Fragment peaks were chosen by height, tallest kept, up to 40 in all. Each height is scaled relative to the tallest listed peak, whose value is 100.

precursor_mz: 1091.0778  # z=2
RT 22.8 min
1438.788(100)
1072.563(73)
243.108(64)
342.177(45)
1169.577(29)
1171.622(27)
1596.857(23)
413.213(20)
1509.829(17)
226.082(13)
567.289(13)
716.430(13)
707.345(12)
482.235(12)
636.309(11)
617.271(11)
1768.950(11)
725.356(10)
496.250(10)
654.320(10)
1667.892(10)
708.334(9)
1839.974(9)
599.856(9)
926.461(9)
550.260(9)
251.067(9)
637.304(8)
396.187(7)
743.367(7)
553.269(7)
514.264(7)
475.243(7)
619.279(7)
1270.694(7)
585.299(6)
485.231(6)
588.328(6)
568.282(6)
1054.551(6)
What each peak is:
226.08  b2-NH3
243.11  b2
342.18  b3
396.19  b4-NH3
413.21  b4
475.24  y5
485.23  int(PSGDK)
496.25  b5-H2O
514.26  b5
567.29  b6-H2O
585.30  b6
588.33  y6
654.32  b7-H2O
716.43  y7
725.36  b8-H2O
743.37  b8
1054.55  y11-H2O
1072.56  y11
1171.62  y12
1270.69  y13
1438.79  y15
1509.83  y16
1596.86  y17
1667.89  y18
1768.95  y19
1839.97  y20
What it could be:
1. NQVATASAPAVVPSGDKIGEAAK (prob. 0.99)
Mods: none | Calculated monoisotopic mass: 2180.1437 Da | Precursor mass error: -1.2 ppm | Measured neutral mass: 2180.141 Da | Order not shown by the fragments: N1-Q2, P9-A10, P13-D16, G19-K23

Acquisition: The peptides come from proteins digested with trypsin. The peptide ions were fragmented by HCD; the mass spectrometer was Q Exactive.